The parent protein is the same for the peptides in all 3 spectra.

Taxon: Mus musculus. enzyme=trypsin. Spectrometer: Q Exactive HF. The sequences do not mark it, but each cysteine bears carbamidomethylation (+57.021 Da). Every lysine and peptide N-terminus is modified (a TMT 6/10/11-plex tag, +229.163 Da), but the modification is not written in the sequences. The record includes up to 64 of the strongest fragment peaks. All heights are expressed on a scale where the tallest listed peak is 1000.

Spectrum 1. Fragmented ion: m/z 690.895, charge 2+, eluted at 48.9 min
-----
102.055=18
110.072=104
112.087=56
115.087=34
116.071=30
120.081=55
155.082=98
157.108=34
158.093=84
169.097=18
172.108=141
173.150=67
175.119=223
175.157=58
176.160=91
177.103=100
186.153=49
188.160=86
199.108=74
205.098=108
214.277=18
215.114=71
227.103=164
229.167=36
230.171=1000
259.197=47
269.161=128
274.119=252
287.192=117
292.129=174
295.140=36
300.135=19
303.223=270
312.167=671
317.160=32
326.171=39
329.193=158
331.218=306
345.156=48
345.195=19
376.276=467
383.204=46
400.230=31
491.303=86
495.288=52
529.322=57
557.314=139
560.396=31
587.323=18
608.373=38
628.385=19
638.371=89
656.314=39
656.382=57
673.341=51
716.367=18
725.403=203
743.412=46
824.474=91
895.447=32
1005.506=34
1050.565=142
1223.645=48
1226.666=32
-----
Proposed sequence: TPEVSFDK
Probability correct: 99%
Labelled peaks:
-----
102.055=18 imm(E)
110.072=104 ?
112.087=56 ?
115.087=34 ?
116.071=30 ?
120.081=55 imm(F)
155.082=98 ?
157.108=34 ?
158.093=84 ?
169.097=18 ?
172.108=141 ?
173.150=67 ?
175.119=223 ?
175.157=58 ?
176.160=91 ?
177.103=100 ?
186.153=49 ?
188.160=86 ?
199.108=74 ?
205.098=108 ?
214.277=18 ?
215.114=71 ?
227.103=164 ?
229.167=36 ?
230.171=1000 whole tag
259.197=47 ?
269.161=128 ?
274.119=252 ?
287.192=117 ?
292.129=174 ?
295.140=36 ?
300.135=19 ?
303.223=270 a1
312.167=671 ?
317.160=32 ?
326.171=39 int(PEV)
329.193=158 ?
331.218=306 b1
345.156=48 ?
345.195=19 ?
376.276=467 y1
383.204=46 ?
400.230=31 ?
491.303=86 y2
495.288=52 ?
529.322=57 a3
557.314=139 b3
560.396=31 ?
587.323=18 ?
608.373=38 ?
628.385=19 a4
638.371=89 y3
656.314=39 ?
656.382=57 b4
673.341=51 ?
716.367=18 ?
725.403=203 y4
743.412=46 b5
824.474=91 y5
895.447=32 ?
1005.506=34 b7
1050.565=142 y7
1223.645=48 ?
1226.666=32 ?
-----

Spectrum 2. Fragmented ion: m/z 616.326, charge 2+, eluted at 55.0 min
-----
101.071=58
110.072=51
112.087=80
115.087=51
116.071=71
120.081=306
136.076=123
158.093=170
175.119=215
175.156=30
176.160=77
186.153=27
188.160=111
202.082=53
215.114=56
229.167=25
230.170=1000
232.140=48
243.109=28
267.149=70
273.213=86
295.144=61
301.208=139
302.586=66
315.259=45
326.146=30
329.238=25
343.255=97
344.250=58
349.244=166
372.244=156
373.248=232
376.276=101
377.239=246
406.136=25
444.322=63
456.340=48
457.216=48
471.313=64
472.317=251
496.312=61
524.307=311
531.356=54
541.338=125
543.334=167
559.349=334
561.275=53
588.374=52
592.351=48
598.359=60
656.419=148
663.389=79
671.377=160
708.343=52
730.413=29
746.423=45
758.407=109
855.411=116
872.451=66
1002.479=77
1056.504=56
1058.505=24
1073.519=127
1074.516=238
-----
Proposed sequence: FFFSNQGR
Probability correct: 99%
Labelled peaks:
-----
101.071=58 imm(Q)
110.072=51 ?
112.087=80 imm(R-NH3)
115.087=51 ?
116.071=71 ?
120.081=306 imm(F)
136.076=123 ?
158.093=170 y1-NH3
175.119=215 y1
175.156=30 ?
176.160=77 ?
186.153=27 ?
188.160=111 ?
202.082=53 ?
215.114=56 y2-NH3
229.167=25 ?
230.170=1000 whole tag
232.140=48 y2
243.109=28 ?
267.149=70 ?
273.213=86 ?
295.144=61 ?
301.208=139 ?
302.586=66 ?
315.259=45 ?
326.146=30 ?
329.238=25 ?
343.255=97 ?
344.250=58 ?
349.244=166 a1
372.244=156 ?
373.248=232 ?
376.276=101 ?
377.239=246 b1
406.136=25 ?
444.322=63 ?
456.340=48 ?
457.216=48 y4-NH3
471.313=64 ?
472.317=251 ?
496.312=61 a2
524.307=311 b2
531.356=54 ?
541.338=125 ?
543.334=167 ?
559.349=334 ?
561.275=53 y5
588.374=52 ?
592.351=48 ?
598.359=60 ?
656.419=148 ?
663.389=79 ?
671.377=160 b3
708.343=52 y6
730.413=29 a4
746.423=45 ?
758.407=109 b4
855.411=116 y7
872.451=66 b5
1002.479=77 ?
1056.504=56 ?
1058.505=24 ?
1073.519=127 ?
1074.516=238 ?
-----

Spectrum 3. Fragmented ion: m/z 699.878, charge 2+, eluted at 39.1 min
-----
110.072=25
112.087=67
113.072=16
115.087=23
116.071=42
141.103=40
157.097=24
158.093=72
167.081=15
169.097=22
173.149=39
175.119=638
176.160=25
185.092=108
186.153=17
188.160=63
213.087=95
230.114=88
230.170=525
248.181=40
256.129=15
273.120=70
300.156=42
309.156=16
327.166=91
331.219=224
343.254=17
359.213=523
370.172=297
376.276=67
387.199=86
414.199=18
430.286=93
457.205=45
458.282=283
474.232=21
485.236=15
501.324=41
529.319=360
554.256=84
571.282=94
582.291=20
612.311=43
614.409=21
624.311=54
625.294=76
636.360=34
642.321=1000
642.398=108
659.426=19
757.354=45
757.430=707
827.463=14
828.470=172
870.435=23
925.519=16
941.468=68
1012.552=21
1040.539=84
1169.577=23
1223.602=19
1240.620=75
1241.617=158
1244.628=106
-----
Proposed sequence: EVALDAPSPDR
Probability correct: 99%
Labelled peaks:
-----
110.072=25 ?
112.087=67 imm(R-NH3)
113.072=16 ?
115.087=23 ?
116.071=42 ?
141.103=40 int(AP-CO)
157.097=24 int(PS-CO)
158.093=72 y1-NH3
167.081=15 int(PS-H2O)
169.097=22 int(AP)
173.149=39 ?
175.119=638 y1
176.160=25 ?
185.092=108 int(PS)
186.153=17 ?
188.160=63 ?
213.087=95 int(PD)
230.114=88 ?
230.170=525 whole tag
248.181=40 ?
256.129=15 int(APS)
273.120=70 y2-NH3
300.156=42 int(ALD)
309.156=16 ?
327.166=91 ?
331.219=224 a1
343.254=17 ?
359.213=523 b1
370.172=297 y3-NH3
376.276=67 ?
387.199=86 y3
414.199=18 ?
430.286=93 a2
457.205=45 y4-NH3
458.282=283 b2
474.232=21 y4
485.236=15 ?
501.324=41 a3
529.319=360 b3
554.256=84 y5-NH3
571.282=94 y5
582.291=20 ?
612.311=43 ?
614.409=21 a4
624.311=54 y6-H2O
625.294=76 y6-NH3
636.360=34 ?
642.321=1000 y6
642.398=108 b4
659.426=19 ?
757.354=45 y7
757.430=707 b5
827.463=14 ?
828.470=172 b6
870.435=23 y8
925.519=16 b7
941.468=68 y9
1012.552=21 b8
1040.539=84 y10
1169.577=23 ?
1223.602=19 ?
1240.620=75 ?
1241.617=158 ?
1244.628=106 ?
-----

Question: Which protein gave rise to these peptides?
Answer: Complex I intermediate-associated protein 30, mitochondrial (Ndufaf1, Q9CWX2).

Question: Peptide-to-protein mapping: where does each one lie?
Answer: EVALDAPSPDR (67-77), TPEVSFDK (78-85), FFFSNQGR (260-267).

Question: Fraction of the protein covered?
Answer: A total of 27 of 328 residues (8%).